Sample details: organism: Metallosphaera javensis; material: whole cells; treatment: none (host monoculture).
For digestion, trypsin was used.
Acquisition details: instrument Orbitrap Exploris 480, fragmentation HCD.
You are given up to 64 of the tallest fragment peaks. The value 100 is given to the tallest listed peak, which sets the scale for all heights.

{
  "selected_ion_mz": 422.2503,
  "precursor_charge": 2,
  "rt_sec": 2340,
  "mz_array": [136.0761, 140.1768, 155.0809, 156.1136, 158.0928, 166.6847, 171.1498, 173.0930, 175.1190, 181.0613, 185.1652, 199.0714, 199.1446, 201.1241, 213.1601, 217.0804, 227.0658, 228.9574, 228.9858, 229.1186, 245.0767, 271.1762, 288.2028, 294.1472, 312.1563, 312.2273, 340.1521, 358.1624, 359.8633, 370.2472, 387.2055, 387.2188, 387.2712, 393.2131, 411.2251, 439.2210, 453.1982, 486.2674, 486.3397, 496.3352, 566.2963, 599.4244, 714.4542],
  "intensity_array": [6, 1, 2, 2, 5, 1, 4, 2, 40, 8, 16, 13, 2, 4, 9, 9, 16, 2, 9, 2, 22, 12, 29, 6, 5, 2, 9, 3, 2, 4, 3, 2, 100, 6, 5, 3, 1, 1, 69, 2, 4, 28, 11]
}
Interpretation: EDLVVIR (0.99)
Modifications: none; Chemical formula: C37H66N10O12; Precursor mass error: -0.1 ppm; Matched intensity: 83%; Cleavages seen: 6 of 6; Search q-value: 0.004; Precursor neutral mass: 842.486 Da
Marked peaks: 175.1190: y1, 288.2028: y2, 387.2712: y3, 486.3397: y4, 599.4244: y5, 714.4542: y6, 245.0767: b2, 358.1624: b3, 158.0928: y1-NH3, 271.1762: y2-NH3, 370.2472: y3-NH3, 227.0658: b2-H2O, 340.1521: b3-H2O, 439.2210: b4-H2O, 217.0804: a2, 171.1498: int. VV-CO, 185.1652: int. LV-CO, 199.1446: int. VV, 201.1241: int. DL-CO, 213.1601: int. LV, 229.1186: int. DL, 312.2273: int. LVV